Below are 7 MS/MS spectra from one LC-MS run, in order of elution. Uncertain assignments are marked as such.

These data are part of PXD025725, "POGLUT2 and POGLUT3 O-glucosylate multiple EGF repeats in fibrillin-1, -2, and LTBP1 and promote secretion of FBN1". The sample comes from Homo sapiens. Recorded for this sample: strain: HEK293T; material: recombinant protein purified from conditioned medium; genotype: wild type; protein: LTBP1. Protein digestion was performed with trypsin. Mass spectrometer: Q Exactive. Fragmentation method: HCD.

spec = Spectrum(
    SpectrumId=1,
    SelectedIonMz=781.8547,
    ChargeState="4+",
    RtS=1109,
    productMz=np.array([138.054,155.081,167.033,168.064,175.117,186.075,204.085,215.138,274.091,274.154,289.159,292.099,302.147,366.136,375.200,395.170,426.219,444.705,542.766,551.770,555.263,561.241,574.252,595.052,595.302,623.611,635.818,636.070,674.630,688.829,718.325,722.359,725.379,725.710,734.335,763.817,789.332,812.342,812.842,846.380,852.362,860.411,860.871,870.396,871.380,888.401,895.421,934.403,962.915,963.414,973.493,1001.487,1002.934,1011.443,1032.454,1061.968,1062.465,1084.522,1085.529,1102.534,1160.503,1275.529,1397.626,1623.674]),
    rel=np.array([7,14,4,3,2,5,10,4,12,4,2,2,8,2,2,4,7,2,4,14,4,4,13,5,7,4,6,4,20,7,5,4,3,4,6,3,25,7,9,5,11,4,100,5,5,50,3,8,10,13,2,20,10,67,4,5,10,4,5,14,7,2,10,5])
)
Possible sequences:
* KSNENSEVITPGFPPNHDQGEQYEHNR as its M+1 isotope (confidence 99%)
Peak assignments: y1+ at 175.117, y2+ at 289.159, y3+ at 426.219, y4+ at 555.263, y5+ at 718.325, y6+ at 846.380, y8+ at 1032.454, y9+ at 1160.503, y10+ at 1275.529, y12++ at 763.817, y13+ at 1623.674, y13++ at 812.342, y14++ at 860.871, y14+++ at 574.252, y15++ at 934.403, y16++ at 962.915, y17++ at 1011.443, y17+++ at 674.630, y18++ at 1061.968, y24++ at 1397.626, b7+ at 789.332, b7++ at 395.170, b8+ at 888.401, b8++ at 444.705, b9+ at 1001.487, b10+ at 1102.534, b10++ at 551.770, y14-NH3++ at 852.362, y17-NH3++ at 1002.934, b8-H2O+ at 870.396, b8-NH3+ at 871.380, b10-H2O+ at 1084.522, b10-H2O++ at 542.766, a8+ at 860.411, a9+ at 973.493, internal-PG at 155.081, internal-IT at 215.138, internal-PGF at 302.147, internal-PPNHD at 561.241, y13++ iso1 at 812.842, y16++ iso1 at 963.414, y18++ iso1 at 1062.465, b10-H2O+ iso1 at 1085.529

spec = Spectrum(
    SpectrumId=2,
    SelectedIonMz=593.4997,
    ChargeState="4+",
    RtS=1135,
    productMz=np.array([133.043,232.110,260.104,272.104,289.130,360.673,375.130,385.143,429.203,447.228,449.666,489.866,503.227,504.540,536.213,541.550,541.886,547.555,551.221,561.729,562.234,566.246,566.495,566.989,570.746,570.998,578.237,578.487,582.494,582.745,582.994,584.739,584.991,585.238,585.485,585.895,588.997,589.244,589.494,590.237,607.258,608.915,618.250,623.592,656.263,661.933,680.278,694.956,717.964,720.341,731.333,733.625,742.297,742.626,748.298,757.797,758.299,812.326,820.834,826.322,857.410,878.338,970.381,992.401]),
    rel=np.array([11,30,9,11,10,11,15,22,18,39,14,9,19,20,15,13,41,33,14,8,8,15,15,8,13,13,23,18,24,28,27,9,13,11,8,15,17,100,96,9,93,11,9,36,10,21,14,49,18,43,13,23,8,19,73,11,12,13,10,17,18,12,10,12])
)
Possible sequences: no confident match

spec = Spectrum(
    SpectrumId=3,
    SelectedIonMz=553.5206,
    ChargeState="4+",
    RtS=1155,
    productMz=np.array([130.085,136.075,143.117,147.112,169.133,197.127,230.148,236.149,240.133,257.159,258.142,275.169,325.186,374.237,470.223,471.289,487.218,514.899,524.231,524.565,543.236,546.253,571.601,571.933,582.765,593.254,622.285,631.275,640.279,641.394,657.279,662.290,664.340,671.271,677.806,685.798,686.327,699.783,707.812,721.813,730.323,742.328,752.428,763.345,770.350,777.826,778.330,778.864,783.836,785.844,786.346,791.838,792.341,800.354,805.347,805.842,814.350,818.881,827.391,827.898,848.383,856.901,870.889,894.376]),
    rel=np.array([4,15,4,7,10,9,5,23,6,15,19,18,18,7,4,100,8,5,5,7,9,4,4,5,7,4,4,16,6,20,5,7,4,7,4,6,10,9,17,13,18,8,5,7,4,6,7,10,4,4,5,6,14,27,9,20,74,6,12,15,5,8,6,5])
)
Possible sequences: no reliable match

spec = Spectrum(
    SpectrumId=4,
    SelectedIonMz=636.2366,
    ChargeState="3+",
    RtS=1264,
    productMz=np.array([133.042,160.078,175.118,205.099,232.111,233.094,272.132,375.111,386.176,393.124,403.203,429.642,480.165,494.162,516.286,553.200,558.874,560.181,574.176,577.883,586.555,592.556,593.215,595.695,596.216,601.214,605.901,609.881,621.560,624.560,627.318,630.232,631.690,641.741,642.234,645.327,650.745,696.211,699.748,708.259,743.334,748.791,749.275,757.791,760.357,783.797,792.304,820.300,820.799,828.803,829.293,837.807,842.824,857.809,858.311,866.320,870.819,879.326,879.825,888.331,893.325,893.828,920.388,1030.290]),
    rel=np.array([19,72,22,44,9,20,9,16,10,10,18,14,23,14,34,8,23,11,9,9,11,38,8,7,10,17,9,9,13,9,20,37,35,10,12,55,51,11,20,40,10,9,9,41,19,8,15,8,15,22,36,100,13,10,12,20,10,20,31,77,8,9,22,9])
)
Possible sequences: unidentified

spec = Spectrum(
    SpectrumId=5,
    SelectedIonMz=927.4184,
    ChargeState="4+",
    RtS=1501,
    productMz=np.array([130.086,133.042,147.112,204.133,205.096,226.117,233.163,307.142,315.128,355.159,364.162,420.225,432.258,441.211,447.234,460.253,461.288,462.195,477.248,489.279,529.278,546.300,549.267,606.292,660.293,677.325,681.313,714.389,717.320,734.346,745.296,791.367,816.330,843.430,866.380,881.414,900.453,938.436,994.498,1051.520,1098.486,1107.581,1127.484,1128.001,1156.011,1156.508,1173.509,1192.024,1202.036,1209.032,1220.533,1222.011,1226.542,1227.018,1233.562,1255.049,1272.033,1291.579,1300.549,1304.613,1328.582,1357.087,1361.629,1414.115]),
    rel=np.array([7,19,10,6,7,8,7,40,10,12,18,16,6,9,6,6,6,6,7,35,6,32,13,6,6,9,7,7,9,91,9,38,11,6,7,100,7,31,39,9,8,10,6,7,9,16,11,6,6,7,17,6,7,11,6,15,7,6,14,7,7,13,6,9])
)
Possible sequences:
* GK(cam)GFVPAGESSSEAGGENYKDADEC(cam)LLFGQEIC(cam)K (confidence 55%)
* (cam)-GKGFVPAGESSSEAGGENYKDADEC(cam)LLFGQEIC(cam)K (confidence 5%)
* GKGFVPAGESSSEAGGENYK(cam)DADEC(cam)LLFGQEIC(cam)K (confidence 5%)
Peak assignments (first sequence): y1+ at 147.112, y2+ at 307.142, y3+ at 420.225, y4+ at 549.267, y5+ at 677.325, y6+ at 734.346, y7+ at 881.414, y7++ at 441.211, y8+ at 994.498, y9+ at 1107.581, y20++ at 1173.509, y21++ at 1209.032, b4+ at 447.234, b5+ at 546.300, b7+ at 714.389, b9+ at 900.453, b14+ at 1361.629, b14++ at 681.313, b22++ at 1098.486, b23++ at 1156.011, b24++ at 1220.533, b25++ at 1300.549, b26++ at 1357.087, y1-NH3+ at 130.086, y5-NH3+ at 660.293, y6-NH3+ at 717.320, b2-NH3+ at 226.117, b5-NH3+ at 529.278, internal-GF at 205.096, internal-GQE at 315.128, internal-PAGE at 355.159, internal-FGQE at 462.195, internal-K(cam)GFV at 489.279, C(cam) immonium at 133.042, b23++ iso1 at 1156.508

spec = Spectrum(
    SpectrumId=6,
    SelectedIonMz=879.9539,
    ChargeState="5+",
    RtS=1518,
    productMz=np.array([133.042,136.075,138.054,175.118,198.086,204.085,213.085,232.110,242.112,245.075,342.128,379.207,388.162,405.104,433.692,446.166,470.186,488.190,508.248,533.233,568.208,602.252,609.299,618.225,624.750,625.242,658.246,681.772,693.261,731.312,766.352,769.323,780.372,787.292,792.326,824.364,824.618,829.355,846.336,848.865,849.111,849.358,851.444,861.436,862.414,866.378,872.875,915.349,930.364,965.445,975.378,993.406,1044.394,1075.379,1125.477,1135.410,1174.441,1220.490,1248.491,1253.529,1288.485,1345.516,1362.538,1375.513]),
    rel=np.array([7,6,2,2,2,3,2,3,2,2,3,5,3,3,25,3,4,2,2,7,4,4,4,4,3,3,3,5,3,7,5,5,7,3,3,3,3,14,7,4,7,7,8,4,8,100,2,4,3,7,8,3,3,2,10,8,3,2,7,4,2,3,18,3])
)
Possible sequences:
* GRC(cam)EDIDEC(cam)LNPSTC(cam)PDEQC(cam)VNSPGSYQC(cam)VPC(cam)TEGFR as its M+2 isotope (confidence 90%)
* GRC(cam)EDIDEC(cam)LNPSTC(cam)PDEQC(cam)VN(deam)SPGSYQC(cam)VPC(cam)TEGFR as its M+1 isotope (confidence 5%)
Peak assignments (first sequence): y1+ at 175.118, y3+ at 379.207, y4+ at 508.248, y5+ at 609.299, y6+ at 769.323, y7+ at 866.378, y7++ at 433.692, y8+ at 965.445, y9+ at 1125.477, y10+ at 1253.529, y14++ at 829.355, y15++ at 872.875, b5+ at 618.225, b6+ at 731.312, b7+ at 846.336, b8+ at 975.378, b8++ at 488.190, b9+ at 1135.410, b9++ at 568.208, b10+ at 1248.491, b10++ at 624.750, b11+ at 1362.538, b11++ at 681.772, y7-NH3+ at 849.358, b11-NH3+ at 1345.516, a10+ at 1220.490, internal-PD at 213.085, internal-SPG at 242.112, internal-ED at 245.075, internal-PDE at 342.128, internal-C(cam)LN at 388.162, internal-C(cam)ED at 405.104, internal-PSTC(cam) at 446.166, internal-PDEQ at 470.186, internal-PGSYQ at 533.233, internal-PSTC(cam)PD at 658.246, internal-PGSYQC(cam) at 693.261, C(cam) immonium at 133.042, Y immonium at 136.075

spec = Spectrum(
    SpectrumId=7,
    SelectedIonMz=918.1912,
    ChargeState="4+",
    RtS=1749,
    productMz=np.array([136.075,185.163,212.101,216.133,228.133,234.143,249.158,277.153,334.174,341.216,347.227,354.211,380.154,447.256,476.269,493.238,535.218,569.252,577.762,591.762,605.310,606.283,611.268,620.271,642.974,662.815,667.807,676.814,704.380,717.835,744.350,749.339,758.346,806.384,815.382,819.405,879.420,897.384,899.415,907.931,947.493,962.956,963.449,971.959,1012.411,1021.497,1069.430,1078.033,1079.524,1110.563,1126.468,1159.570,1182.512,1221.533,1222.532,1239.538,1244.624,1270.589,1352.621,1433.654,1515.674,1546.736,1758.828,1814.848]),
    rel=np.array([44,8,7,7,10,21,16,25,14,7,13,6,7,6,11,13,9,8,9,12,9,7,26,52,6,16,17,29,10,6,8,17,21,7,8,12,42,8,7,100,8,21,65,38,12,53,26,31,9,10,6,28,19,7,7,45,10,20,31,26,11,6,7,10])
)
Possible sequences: not identified